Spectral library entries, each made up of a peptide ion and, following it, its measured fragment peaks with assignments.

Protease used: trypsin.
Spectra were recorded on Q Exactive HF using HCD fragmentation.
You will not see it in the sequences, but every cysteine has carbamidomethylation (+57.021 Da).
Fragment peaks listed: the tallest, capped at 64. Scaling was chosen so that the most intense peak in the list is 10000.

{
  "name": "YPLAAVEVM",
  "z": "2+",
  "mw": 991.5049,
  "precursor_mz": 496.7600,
  "peak_mz": [102.055, 103.039, 104.053, 112.076, 113.060, 120.081, 120.089, 129.102, 131.070, 133.032, 136.076, 138.091, 143.117, 147.101, 147.112, 149.080, 150.058, 157.134, 166.086, 171.113, 183.149, 185.129, 199.626, 201.124, 211.144, 229.119, 233.129, 233.165, 237.123, 240.157, 242.151, 249.127, 256.165, 261.124, 261.159, 270.666, 282.181, 283.176, 283.675, 296.179, 296.681, 307.151, 310.695, 325.706, 332.196, 338.711, 339.209, 353.219, 371.194, 374.206, 410.765, 424.289, 445.246, 452.289, 453.292, 488.290, 516.281, 581.331, 587.356, 615.350, 716.398, 735.451, 744.395, 820.501],
  "relInt": [2175, 777, 4348, 392, 370, 5581, 384, 399, 684, 3770, 981, 432, 515, 1044, 421, 479, 10000, 482, 2866, 474, 836, 521, 396, 431, 800, 413, 606, 8091, 3125, 425, 549, 1764, 363, 883, 6172, 610, 2214, 933, 1973, 1078, 2524, 978, 363, 360, 837, 1034, 2163, 2161, 579, 735, 764, 446, 1239, 1141, 2876, 895, 1506, 904, 917, 1428, 423, 869, 1318, 531],
  "annotation": ["imm. E", "", "imm. M", "", "", "", "", "", "", "", "imm. Y", "", "", "", "", "", "y(1)", "", "", "", "", "", "", "", "", "", "a(2)", "", "", "", "internal-AAV", "y(2)", "internal-LAA", "b(2)", "", "", "internal-PLA", "", "", "", "", "", "", "", "", "", "", "internal-PLAA", "internal-AAVE", "b(3)", "", "", "b(4)", "internal-PLAAV", "", "a(5)", "b(5)", "internal-PLAAVE", "a(6)", "b(6)", "a(7)", "", "b(7)", ""]
}
ID confidence: 99%